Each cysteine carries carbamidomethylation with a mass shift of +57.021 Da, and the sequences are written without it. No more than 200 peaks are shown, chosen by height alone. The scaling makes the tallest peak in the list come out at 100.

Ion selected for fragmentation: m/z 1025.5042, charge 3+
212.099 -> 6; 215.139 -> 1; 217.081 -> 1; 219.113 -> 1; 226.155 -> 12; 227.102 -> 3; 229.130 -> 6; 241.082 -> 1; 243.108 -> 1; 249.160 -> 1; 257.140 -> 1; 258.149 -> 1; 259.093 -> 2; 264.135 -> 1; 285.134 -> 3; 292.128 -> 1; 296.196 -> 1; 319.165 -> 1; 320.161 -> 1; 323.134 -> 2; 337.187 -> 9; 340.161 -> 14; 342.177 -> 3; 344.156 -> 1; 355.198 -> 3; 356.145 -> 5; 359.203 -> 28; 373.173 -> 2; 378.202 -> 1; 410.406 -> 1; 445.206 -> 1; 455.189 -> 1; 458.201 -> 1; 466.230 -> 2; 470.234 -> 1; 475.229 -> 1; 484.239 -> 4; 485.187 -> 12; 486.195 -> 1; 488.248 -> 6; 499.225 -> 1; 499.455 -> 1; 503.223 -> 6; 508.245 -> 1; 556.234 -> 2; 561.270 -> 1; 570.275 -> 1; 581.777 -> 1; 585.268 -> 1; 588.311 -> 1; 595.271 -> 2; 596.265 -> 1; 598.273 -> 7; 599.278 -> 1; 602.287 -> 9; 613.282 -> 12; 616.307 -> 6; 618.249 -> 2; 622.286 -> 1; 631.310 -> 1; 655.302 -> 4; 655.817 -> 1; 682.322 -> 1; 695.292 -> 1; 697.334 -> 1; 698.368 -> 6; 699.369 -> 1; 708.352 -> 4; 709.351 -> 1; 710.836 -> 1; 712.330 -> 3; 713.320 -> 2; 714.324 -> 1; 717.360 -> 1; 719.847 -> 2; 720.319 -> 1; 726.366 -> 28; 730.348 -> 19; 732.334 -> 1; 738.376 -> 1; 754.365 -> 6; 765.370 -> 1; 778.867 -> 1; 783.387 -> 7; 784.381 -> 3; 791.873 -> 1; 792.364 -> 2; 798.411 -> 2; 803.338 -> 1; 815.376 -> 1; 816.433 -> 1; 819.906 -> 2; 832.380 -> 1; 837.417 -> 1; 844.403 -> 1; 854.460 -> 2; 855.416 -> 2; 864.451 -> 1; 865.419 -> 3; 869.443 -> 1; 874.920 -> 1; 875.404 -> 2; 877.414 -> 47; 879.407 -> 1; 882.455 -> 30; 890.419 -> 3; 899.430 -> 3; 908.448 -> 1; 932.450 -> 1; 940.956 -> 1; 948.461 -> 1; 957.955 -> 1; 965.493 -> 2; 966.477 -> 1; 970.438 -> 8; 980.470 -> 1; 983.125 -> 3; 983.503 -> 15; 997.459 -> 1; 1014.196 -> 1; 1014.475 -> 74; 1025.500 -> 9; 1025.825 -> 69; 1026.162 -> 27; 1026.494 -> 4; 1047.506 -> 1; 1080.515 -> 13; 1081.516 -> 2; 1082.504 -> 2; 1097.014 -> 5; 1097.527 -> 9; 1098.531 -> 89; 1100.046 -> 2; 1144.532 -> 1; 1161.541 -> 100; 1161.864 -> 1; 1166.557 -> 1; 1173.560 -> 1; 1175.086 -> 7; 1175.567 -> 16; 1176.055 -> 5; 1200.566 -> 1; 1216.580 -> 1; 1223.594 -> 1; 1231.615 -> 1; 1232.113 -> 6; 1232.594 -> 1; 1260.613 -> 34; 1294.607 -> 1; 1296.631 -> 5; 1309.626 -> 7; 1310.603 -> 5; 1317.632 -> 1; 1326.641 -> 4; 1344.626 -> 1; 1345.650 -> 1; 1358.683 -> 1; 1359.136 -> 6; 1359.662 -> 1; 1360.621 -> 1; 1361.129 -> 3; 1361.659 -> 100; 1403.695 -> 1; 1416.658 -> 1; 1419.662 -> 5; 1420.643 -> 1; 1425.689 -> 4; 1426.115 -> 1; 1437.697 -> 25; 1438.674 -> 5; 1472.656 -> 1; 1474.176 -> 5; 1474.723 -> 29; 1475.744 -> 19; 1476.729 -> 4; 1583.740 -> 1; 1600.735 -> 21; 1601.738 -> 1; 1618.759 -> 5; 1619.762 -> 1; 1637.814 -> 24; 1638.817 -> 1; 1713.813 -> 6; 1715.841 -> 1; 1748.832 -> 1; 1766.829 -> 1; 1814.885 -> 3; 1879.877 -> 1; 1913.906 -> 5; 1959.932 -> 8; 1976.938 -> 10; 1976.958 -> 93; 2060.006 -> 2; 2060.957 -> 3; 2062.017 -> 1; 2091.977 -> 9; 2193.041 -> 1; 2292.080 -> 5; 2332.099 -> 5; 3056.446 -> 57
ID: KPEEEIGVTDPNQYITVFHFQNEPSR (99%)
Elemental formula: C137H204N36O45
Monoisotopic mass: 3073.4781 Da
Cleavages seen: 21 of 25
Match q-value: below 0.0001
Observed mass: 3073.491 Da
Residues the ladder does not order: K1-P2, P11-N12, P24-R26
Peaks accounted for: 359.203 = y3 | 488.248 = y4 | 602.287 = y5 | 730.348 = y6 | 877.414 = y7 | 1014.475 = y8 | 1161.541 = y9 | 1260.613 = y10 | 1361.659 = y11 | 1637.814 = y13 | 1976.958 = y16 | 2091.977 = y17 | 2193.041 = y18 | 1097.014 = y18(2+) | 2292.080 = y19 | 1231.615 = y21(2+) | 226.155 = b2 | 355.198 = b3 | 484.239 = b4 | 613.282 = b5 | 726.366 = b6 | 783.387 = b7 | 882.455 = b8 | 983.503 = b9 | 1098.531 = b10 | 1309.626 = b12 | 1437.697 = b13 | 1600.735 = b14 | 1713.813 = b15 | 1814.885 = b16 | 342.177 = y3-NH3 | 470.234 = y4-H2O | 585.268 = y5-NH3 | 712.330 = y6-H2O | 713.320 = y6-NH3 | 997.459 = y8-NH3 | 499.225 = y8-NH3(2+) | 1344.626 = y11-NH3 | 1748.832 = y14-NH3 | 874.920 = y14-NH3(2+) | 1959.932 = y16-NH3 | 980.470 = y16-NH3(2+) | 2332.099 = y20-NH3 | 1166.557 = y20-NH3(2+) | 1416.658 = y24-NH3(2+) | 337.187 = b3-H2O | 466.230 = b4-H2O | 595.271 = b5-H2O | 708.352 = b6-H2O | 765.370 = b7-H2O | 864.451 = b8-H2O | 865.419 = b8-NH3 | 965.493 = b9-H2O | 966.477 = b9-NH3 | 1080.515 = b10-H2O | 1419.662 = b13-H2O | 1420.643 = b13-NH3 | 710.836 = b13-NH3(2+) | 791.873 = b14-H2O(2+) | 792.364 = b14-NH3(2+) | 899.430 = b16-NH3(2+) | 948.461 = b17-H2O(2+) | 698.368 = a6 | 854.460 = a8 | 1025.500 = precursor(3+) | 215.139 = IT internal | 217.081 = TD internal | 227.102 = PE internal | 241.082 = EE-H2O internal | 243.108 = NQ internal | 257.140 = FH-CO internal | 259.093 = EE internal | 264.135 = QY-CO internal | 285.134 = FH internal | 292.128 = QY internal | 340.161 = PNQ internal | 356.145 = PEE internal | 373.173 = GVTD internal | 378.202 = YIT internal | 455.189 = DPNQ internal | 485.187 = PEEE internal | 503.223 = PNQY internal | 598.273 = PEEEI internal | 616.307 = PNQYI internal | 717.360 = PNQYIT internal | 599.278 = PEEEI internal+i | 699.369 = a6+i | 709.351 = b6-H2O+i | 714.324 = y6-NH3+i | 1081.516 = b10-H2O+i | 1601.738 = b14+i | 1638.817 = y13+i

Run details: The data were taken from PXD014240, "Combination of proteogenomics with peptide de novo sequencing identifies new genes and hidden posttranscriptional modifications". The sample material stems from Sordaria macrospora. Experimental condition: strain: R19027 (wild type); genotype: wild type; genome: PRJNA391581; material: mycelium; time: 7 days; medium: BMM liquid medium; method: trypsin digestion, pH 8. The peptides come from proteins digested with trypsin.